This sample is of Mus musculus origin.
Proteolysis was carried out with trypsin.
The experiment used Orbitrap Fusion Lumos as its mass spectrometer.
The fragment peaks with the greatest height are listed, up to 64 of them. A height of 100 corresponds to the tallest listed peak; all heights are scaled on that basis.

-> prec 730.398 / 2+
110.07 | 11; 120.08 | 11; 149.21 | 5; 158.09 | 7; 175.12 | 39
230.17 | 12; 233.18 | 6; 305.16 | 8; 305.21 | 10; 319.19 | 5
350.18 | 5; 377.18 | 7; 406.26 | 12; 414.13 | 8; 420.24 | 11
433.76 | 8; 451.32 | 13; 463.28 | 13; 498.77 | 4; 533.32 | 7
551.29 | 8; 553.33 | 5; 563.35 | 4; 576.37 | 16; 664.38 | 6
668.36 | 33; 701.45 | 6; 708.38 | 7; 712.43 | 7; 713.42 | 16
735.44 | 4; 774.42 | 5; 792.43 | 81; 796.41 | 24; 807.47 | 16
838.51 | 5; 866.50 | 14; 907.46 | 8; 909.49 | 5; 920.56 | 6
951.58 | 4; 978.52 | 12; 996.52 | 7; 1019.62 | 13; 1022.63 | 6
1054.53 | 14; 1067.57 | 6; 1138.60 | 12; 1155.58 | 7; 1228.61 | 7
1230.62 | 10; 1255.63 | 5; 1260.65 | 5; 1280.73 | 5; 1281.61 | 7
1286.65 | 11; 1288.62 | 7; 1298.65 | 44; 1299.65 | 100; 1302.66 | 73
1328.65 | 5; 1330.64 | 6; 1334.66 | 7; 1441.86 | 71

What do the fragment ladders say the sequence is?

Neutral precursor mass: 1458.781 Da, from m/z 730.398 at charge 2+.

The y ladder begins at 19.018 (water plus a proton) and is read from the C-terminus:
y1 175.12: +156.10 = R
y ion 551.29: +376.17 = a gap of unknown composition
y ion 664.38: +113.09 = L/I
y ion 792.43: +128.05 = Q
y ion 907.46: +115.03 = D
y ion 1054.53: +147.07 = F
Between the last y ion and the whole peptide (MH+): 405.26 = T with the terminal +304.21

b series, reading in from the N-terminus, initial value a proton (1.007):
b1 406.26: +405.25 = T with the terminal +304.21
b2 553.33: +147.07 = F
b3 668.36: +115.03 = D
b4 796.41: +128.05 = Q
b5 909.49: +113.08 = L/I
b6 996.52: +87.03 = S
b7 1067.57: +71.05 = A
b8 1138.60: +71.03 = A
Whole peptide (MH+, less water) minus the last b ion: 303.18 = a gap that fits F + R (order open)

b 1138.60 plus y 175.12 differs from the neutral mass plus two protons by 147.08 = F

Peptide: [TMTpro]-TFDQISAAFR | calculated mass: 1458.779 Da. Telling L from I takes more than these masses.

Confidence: 0.99
Peak labels: y1 = 175.12, y5 = 551.29, y6 = 664.38, y7 = 792.43, y8 = 907.46, y9 = 1054.53, b1 = 406.26, b2 = 553.33, b3 = 668.36, b4 = 796.41, b5 = 909.49, b6 = 996.52, b7 = 1067.57, b8 = 1138.60, y1-NH3 = 158.09, y2-NH3 = 305.16, y7-H2O = 774.42, b6-H2O = 978.52, immonium F = 120.08, cleaved tag = 305.21